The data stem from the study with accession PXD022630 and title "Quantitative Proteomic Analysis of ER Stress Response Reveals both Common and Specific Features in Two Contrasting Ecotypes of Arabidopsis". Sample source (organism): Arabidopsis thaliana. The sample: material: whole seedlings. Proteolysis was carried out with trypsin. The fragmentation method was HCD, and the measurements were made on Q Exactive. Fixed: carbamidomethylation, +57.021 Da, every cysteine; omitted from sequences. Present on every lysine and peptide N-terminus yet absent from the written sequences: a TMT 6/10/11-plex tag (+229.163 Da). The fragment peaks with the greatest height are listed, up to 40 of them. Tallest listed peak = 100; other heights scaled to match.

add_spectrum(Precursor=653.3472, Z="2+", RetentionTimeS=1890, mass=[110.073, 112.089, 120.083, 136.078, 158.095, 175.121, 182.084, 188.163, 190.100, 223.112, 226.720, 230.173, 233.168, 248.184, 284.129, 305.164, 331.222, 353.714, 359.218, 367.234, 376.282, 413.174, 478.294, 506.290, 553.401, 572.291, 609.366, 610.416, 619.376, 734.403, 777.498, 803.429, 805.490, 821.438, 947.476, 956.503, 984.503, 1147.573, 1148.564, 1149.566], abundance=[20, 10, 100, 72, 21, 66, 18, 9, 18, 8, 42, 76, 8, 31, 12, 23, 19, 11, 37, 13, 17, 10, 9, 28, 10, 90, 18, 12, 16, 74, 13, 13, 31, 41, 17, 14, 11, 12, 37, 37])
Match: EFIDSYFR
Probability: 0.99
PTMs: only the fixed ones; Molecular formula: C59[13C]4H89N12[15N]O17; Precursor error: +14.9 ppm; Intensity explained: 66%; Backbone bonds with an ion: 7 of 7; Precursor neutral mass: 1304.680 Da; Residues the ladder does not order: none
Fragment matches: 112.09 (imm R-NH3), 120.08 (imm F), 136.08 (imm Y), 158.10 (y1-NH3), 175.12 (y1), 230.17 (intact tag), 305.16 (y2-NH3), 331.22 (a1), 359.22 (b1), 478.29 (a2), 506.29 (b2), 572.29 (y4), 619.38 (b3), 734.40 (b4), 803.43 (b5-H2O), 821.44 (b5), 947.48 (y7), 956.50 (a6), 984.50 (b6)